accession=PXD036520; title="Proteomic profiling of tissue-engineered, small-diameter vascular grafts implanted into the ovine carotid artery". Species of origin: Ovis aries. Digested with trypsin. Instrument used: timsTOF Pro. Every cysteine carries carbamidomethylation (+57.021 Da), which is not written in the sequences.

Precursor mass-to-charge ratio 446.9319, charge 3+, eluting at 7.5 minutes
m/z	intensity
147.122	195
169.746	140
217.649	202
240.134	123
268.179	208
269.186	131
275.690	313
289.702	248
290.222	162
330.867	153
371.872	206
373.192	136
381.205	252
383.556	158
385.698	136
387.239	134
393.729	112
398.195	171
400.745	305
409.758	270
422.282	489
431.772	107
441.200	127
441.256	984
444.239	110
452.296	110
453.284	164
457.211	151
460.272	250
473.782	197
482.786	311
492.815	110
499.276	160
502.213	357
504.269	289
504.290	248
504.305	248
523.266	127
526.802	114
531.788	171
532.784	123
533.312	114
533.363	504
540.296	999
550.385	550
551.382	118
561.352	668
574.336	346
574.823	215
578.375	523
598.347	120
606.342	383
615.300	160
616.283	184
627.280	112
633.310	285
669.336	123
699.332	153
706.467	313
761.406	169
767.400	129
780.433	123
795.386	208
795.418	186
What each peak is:
  504.269 y4
  633.310 y5 +E
  761.406 y6 +K
  381.205 y6++
  578.375 b5
  706.467 b6 +K
  482.786 b8++ +EE
  540.296 b9++ +D
  615.300 y5-H2O
  616.283 y5-NH3
  268.179 b2-NH3
  561.352 b5-NH3
  473.782 b8-H2O++
  531.788 b9-NH3++
  550.385 a5
  441.256 parent-NH3+++
  502.213 int KEED
Best match: KRPPVKEEDLK (98%)
Calculated mass: 1337.7667 Da | Error: +5.3 ppm | Share of listed intensity explained: 43% | Backbone bonds with an ion: 5 of 10 | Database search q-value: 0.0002 | Neutral mass: 1337.774 Da | Order not fixed by the main ion series: K1-V5, L10-K11